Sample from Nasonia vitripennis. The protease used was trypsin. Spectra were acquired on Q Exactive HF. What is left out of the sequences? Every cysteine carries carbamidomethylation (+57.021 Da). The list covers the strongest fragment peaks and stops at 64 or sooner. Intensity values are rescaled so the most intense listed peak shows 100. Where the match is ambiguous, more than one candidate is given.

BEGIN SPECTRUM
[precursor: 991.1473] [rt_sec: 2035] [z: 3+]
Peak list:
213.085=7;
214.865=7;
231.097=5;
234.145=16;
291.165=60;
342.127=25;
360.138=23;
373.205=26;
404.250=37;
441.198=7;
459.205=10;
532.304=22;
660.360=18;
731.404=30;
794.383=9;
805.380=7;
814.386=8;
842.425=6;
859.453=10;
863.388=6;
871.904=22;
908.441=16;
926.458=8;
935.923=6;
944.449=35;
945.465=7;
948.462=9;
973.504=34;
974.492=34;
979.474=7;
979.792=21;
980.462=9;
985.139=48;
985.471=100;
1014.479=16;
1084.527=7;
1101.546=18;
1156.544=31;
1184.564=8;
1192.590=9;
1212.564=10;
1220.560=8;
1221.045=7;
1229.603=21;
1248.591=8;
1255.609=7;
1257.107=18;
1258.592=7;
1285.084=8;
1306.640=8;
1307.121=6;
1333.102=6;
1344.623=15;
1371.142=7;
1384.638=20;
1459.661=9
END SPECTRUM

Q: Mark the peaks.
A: precursor-NH3^3 (985.471), y3 (291.165), precursor-H2O^3 (985.139), y4 (404.250), b8 (944.449), y9 (973.504), b10 (1156.544), y7 (731.404), b3-H2O (342.127), b3 (360.138), b15^2 (871.904), y5 (532.304), y11 (1229.603), b12 (1384.638), y10 (1101.546), y22^2 (1257.107), y6 (660.360), y18^2 (1014.479), y16^2 (908.441), y2 (234.145), y12 (1344.623), b4 (459.205), y8 (859.453), y21^2 (1192.590), y13 (1459.661), y14^2 (794.383), y23^2 (1306.640), b14^2 (814.386), y22-NH3^2 (1248.591), b8-H2O (926.458), b21^2 (1220.560), b11 (1255.609), b2-H2O (213.085), b4-H2O (441.198), b14-H2O^2 (805.380), y24^2 (1371.142), y10-NH3 (1084.527), b15-NH3^2 (863.388), b16^2 (935.923), y8-NH3 (842.425), b2 (231.097)

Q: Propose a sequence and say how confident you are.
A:
1. ETEVETVRPDVEKDDQQNQAQQLGSK [very high]

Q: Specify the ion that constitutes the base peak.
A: The peak at m/z 985.471 comes from precursor-NH3^3, that is, the whole peptide after loss of ammonia.

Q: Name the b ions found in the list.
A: b2, b3, b4, b8, b10, b11, b12, b14, b15, b16 and b21.